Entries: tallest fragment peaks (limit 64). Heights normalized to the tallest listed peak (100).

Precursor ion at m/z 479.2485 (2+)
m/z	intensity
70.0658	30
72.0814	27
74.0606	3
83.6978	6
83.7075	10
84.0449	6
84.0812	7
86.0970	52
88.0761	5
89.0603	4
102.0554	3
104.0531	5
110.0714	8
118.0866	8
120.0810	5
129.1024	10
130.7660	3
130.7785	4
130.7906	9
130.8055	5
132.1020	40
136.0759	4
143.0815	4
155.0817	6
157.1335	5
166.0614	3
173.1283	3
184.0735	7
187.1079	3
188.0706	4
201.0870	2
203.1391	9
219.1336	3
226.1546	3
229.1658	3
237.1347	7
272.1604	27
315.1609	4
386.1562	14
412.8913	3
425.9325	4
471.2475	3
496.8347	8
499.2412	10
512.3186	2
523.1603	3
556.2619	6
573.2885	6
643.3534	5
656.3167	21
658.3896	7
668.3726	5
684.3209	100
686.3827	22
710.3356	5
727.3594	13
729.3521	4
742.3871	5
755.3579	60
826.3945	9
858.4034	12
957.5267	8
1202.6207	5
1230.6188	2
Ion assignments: 84.0449 -> a1, 86.0970 -> imm. L/I, 110.0714 -> imm. H, 132.1020 -> y1, 143.0815 -> internal AA, 203.1391 -> y2, 386.1562 -> b3, 471.2475 -> a4, 499.2412 -> b4, 556.2619 -> b5, 684.3209 -> b6, 727.3594 -> a7, 755.3579 -> b7, 826.3945 -> b8
Suggested sequence: (pyro)-QHHLGQAAL - 0.99
Formula: C42H64N14O12
Error: -0.4 ppm
Matched intensity: 48%
Bonds covered: 6 of 8
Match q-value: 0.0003
Protein: Myocyte-specific enhancer factor 2A (MEF2A, Q02078)
Residues: 369-377
Protein's organism: Homo sapiens
Neutral mass: 956.482 Da
Order not fixed by the main ion series: Q1-H3

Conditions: The sample was prepared from Homo sapiens. Recorded for this sample: material: lung tumor tissue; clinical group: non-small cell lung carcinoma; extract: MHC class I immunoprecipitation (W6/32), eluted peptides. Digestion protocol: none (no protease). Instrument = orbitrap.